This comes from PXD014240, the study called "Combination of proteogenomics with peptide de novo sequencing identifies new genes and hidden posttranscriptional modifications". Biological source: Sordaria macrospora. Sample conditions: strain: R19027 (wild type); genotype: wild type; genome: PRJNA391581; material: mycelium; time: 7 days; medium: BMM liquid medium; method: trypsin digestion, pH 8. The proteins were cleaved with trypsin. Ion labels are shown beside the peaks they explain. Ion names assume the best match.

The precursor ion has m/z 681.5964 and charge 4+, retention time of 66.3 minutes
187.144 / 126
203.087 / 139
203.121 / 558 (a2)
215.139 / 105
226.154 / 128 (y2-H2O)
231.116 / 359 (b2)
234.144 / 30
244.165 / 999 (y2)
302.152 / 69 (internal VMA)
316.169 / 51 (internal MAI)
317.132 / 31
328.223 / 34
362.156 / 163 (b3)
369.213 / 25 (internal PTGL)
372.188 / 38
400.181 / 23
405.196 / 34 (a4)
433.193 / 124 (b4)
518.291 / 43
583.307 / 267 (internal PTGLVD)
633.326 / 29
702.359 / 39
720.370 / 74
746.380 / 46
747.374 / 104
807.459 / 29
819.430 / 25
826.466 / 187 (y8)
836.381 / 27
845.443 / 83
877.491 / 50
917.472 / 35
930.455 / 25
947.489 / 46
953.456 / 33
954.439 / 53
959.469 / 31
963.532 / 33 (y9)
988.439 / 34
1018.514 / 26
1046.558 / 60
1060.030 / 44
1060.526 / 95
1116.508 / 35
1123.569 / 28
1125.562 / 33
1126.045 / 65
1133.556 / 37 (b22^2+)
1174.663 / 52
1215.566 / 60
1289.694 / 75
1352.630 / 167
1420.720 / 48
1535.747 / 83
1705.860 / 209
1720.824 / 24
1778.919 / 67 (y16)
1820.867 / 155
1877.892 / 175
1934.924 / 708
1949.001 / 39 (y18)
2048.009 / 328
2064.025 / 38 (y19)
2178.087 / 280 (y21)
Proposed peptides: {"MVMAIGGN(deam)GIDMDKVQVHPTGLVDPK": "80%"}